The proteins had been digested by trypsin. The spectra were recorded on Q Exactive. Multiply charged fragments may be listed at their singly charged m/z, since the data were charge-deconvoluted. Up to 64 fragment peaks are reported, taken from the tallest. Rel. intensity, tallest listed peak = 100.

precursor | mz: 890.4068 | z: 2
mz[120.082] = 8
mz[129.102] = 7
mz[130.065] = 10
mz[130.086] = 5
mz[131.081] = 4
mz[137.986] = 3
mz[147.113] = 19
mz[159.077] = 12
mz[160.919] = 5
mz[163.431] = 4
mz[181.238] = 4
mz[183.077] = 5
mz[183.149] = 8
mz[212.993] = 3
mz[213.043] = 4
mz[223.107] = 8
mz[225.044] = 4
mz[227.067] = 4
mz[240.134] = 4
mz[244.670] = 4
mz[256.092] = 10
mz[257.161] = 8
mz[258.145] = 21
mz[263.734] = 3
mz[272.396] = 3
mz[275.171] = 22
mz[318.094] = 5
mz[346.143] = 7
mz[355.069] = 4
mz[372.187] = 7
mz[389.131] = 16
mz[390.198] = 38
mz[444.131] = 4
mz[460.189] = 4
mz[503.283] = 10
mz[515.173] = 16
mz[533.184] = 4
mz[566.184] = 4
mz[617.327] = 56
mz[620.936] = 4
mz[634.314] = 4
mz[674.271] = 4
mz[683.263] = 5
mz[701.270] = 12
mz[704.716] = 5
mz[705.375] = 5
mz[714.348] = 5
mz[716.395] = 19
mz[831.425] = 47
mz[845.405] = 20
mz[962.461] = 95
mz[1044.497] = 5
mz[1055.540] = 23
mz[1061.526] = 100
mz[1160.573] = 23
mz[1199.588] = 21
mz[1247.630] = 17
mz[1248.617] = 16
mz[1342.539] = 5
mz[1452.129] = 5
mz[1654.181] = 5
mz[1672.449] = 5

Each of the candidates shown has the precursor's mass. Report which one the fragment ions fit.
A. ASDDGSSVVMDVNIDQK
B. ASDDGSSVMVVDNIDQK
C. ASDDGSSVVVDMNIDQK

Candidate A: ASDDGSSVVMDVNIDQK. Matched fragment ions of the b and y series: 13 for A, 11 for B and 11 for C.

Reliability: 0.99
Matched peaks:
  129.102 y1-H2O
  130.086 y1-NH3
  131.081 a2
  147.113 y1
  159.077 b2
  256.092 b3-H2O
  257.161 y2-H2O
  258.145 y2-NH3
  275.171 y2
  318.094 int(SDD)
  346.143 int(VMD)
  372.187 y3-H2O
  389.131 b4
  390.198 y3
  460.189 int(MDVN)
  503.283 y4
  515.173 b6-H2O
  533.184 b6
  617.327 y5
  701.270 b8-H2O
  716.395 y6
  831.425 y7
  962.461 y8
  1044.497 y9-NH3
  1061.526 y9
  1247.630 y11